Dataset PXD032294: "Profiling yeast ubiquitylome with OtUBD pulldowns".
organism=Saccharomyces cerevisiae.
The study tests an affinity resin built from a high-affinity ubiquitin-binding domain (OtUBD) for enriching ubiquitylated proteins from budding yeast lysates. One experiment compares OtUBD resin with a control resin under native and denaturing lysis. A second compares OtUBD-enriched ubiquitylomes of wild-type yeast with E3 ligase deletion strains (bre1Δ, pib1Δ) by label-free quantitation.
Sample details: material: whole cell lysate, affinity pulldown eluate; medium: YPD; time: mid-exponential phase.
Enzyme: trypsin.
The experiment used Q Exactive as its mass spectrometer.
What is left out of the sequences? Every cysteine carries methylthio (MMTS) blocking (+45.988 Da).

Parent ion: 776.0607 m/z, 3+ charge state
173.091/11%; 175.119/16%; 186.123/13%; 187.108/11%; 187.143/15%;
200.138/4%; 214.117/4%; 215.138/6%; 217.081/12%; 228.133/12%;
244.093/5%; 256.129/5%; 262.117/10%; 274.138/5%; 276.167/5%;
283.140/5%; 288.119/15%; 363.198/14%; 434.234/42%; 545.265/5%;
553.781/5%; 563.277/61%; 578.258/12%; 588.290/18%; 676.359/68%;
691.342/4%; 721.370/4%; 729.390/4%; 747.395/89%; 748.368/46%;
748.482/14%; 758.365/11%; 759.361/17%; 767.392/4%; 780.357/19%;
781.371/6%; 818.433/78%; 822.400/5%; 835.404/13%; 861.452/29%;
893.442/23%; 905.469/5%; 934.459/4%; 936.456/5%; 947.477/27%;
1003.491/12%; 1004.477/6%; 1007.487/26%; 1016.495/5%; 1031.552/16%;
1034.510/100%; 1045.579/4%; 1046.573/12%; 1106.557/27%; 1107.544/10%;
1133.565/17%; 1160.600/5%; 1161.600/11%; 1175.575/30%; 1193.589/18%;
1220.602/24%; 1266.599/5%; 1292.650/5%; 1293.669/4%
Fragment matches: y_1 = 175.119 | y_2 = 276.167 | y_3 = 363.198 | y_4 = 434.234 | y_5 = 563.277 | y_6 = 676.359 | y_7 = 747.395 | y_8 = 818.433 | y_9 = 947.477 | y_10 = 1034.510 | y_11 = 1133.565 | y_12 = 1220.602 | b_2 = 173.091 | b_3 = 288.119 | b_9 = 780.357 | b_10 = 893.442 | b_11 = 1007.487 | b_12 = 1106.557 | b_12^2 = 553.781 | b_13 = 1193.589 | b_14 = 1292.650 | y_5-18 = 545.265 | y_7-18 = 729.390 | y_10-18 = 1016.495 | b_13-18 = 1175.575 | b_13-18^2 = 588.290 | b_17-18^2 = 781.371 | internal NV-28 = 186.123 | internal VS = 187.108 | internal IN-28 = 200.138 | internal NV = 214.117 | internal TN[Deamidated] = 217.081 | internal IN = 228.133 | internal SVS-18 = 256.129 | internal SVS = 274.138
What it could be:
#1 ATN[Deamidated]GGAHGIINVSVSEAAIEASTR: 98%
PTMs: deamidation on N3 | Formula: C96H160N30O37 | Theoretical neutral mass: 2325.1561 Da | Intensity explained: 73% | Bond coverage: 17 of 23 | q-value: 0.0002 | From protein: Alcohol dehydrogenase 2 (ADH2, P00331) | Protein positions: 235-258 | Species: Saccharomyces cerevisiae